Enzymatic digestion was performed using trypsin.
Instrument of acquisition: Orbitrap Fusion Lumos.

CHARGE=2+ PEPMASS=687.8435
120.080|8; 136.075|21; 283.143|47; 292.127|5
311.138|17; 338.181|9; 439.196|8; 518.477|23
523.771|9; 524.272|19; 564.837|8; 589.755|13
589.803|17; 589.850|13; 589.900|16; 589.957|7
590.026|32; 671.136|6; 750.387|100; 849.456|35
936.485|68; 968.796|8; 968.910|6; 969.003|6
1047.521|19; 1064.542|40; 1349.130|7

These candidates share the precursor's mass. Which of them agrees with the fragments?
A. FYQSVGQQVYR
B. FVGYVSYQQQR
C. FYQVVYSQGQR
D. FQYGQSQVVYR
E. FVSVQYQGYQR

A; FYQSVGQQVYR. Ion matches (b and y): 7 for A, 0 for B, 4 for C, 3 for D and 0 for E.

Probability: 99%
Fragment assignments:
mz,ion
120.08,imm. F
136.08,imm. Y
283.14,a2+
292.13,internal-YQ
311.14,b2+
338.18,y2+
439.20,b3+
523.77,y9-H2O++
750.39,y6+
849.46,y7+
936.49,y8+
1047.52,y9-NH3+
1064.54,y9+